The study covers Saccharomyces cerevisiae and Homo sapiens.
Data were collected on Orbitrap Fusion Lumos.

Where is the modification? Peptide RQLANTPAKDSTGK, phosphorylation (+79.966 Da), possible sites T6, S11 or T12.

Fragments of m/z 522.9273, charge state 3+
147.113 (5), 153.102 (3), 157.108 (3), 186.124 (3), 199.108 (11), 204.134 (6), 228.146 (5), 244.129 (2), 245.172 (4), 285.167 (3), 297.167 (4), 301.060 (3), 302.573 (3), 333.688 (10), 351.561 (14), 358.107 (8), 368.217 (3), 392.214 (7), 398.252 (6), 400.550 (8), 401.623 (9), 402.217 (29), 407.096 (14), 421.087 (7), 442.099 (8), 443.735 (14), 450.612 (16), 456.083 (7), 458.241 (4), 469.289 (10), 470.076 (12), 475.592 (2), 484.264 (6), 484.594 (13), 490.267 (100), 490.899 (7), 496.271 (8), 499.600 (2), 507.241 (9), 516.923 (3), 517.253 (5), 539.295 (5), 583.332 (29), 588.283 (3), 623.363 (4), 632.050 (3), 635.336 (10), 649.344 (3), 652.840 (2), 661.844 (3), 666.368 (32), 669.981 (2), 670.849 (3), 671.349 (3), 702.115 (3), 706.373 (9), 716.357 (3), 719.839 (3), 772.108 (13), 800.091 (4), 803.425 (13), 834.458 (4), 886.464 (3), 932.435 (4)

The site is T6: RQLANT(+79.97)PAKDSTGK. y8^2 at 402.217, y6 at 635.336 and y8 at 803.425 can be matched with the modification on T6, but not with it on S11. T6 accounts for y8^2 at 402.217, y6 at 635.336 and y8 at 803.425, which T12 cannot do.

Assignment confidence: very high, 99%
Assignments: 147.113 [y1] | 186.124 [y2-18] | 204.134 [y2] | 244.129 [internal-KD] | 285.167 [b2] | 333.688 [b6-98^2] | 392.214 [y4] | 398.252 [b3] | 402.217 [y8^2] | 443.735 [y9-98^2] | 469.289 [b4] | 490.267 [precursor-98^3] | 507.241 [y5] | 516.923 [precursor-18^3] | 517.253 [precursor-17^3] | 539.295 [b10-98^2] | 583.332 [b5] | 588.283 [b10^2] | 635.336 [y6] | 661.844 [b13-98^2] | 666.368 [b6-98] | 706.373 [y7] | 803.425 [y8] | 834.458 [b8-98] | 886.464 [y9-98] | 932.435 [b8]